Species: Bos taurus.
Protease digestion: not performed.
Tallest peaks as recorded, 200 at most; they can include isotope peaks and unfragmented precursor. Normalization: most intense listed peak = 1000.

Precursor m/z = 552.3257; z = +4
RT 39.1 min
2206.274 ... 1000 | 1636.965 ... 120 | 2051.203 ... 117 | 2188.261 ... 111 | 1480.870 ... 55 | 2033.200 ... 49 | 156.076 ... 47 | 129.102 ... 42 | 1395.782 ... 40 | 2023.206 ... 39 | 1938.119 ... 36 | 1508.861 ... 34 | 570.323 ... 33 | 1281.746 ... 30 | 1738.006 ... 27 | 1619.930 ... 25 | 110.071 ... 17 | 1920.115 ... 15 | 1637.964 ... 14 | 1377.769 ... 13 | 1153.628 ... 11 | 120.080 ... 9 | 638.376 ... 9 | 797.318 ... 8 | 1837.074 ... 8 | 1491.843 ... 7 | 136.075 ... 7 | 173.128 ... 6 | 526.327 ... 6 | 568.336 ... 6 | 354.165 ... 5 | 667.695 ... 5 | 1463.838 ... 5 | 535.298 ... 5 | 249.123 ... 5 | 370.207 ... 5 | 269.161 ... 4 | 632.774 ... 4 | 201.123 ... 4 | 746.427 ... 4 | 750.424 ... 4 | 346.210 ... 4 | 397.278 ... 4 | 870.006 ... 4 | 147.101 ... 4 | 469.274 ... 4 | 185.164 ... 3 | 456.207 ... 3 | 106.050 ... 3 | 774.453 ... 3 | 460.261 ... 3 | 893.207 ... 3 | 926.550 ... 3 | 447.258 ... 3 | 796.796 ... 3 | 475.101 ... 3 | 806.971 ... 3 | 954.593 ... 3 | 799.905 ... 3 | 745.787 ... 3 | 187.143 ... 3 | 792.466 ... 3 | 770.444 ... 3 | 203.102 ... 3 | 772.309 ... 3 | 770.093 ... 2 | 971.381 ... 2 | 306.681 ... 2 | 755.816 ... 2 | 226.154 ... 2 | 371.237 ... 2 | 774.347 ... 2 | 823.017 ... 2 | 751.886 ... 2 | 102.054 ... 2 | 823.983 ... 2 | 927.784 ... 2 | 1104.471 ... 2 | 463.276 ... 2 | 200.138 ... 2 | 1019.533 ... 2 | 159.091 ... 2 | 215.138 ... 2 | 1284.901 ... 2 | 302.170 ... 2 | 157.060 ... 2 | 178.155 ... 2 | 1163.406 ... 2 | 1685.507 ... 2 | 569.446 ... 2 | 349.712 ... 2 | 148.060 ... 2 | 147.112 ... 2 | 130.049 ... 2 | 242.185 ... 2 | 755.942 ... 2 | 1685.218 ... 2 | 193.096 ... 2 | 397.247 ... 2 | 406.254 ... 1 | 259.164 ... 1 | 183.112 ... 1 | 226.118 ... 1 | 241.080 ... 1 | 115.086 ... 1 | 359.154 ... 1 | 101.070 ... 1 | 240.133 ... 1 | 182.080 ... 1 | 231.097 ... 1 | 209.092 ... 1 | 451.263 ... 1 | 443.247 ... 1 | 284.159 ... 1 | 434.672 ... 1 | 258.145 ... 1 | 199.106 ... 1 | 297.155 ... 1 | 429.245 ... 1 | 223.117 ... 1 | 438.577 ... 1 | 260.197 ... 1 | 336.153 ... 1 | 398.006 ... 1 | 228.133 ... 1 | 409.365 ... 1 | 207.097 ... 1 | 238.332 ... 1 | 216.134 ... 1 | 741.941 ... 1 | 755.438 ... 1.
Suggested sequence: EVARRLIWEKNLKTVTLH
Confidence: probable
Competing matches: nothing close
Mods: none; Monoisotopic mass: 2205.2746 Da; Explained intensity: 82%; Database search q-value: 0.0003; Taxon: Bos taurus; Observed mass: 2205.274 Da; Residues the ladder does not order: E1-R5, L6-K10
Annotated peaks:
102.054	a1
110.071	H immonium
156.076	y1
159.091	W immonium
201.123	a2
269.161	y2
284.159	int. TVT-18
302.170	int. TVT
306.681	b5^2+
349.712	y6^2+
370.207	y3
397.247	y7-18^2+
406.254	y7^2+
451.263	y4-18
463.276	y8^2+
469.274	y4
570.323	y5
746.427	b12-17^2+
1281.746	b10
1377.769	b11-18
1395.782	b11
1463.838	y12-18
1480.870	a12
1491.843	b12-17
1508.861	b12
1619.930	b13-17
1636.965	b13
1637.964	b13 isotope
1738.006	b14
1837.074	b15
1920.115	b16-18
1938.119	b16
2023.206	a17
2033.200	b17-18
2051.203	b17
2206.274	p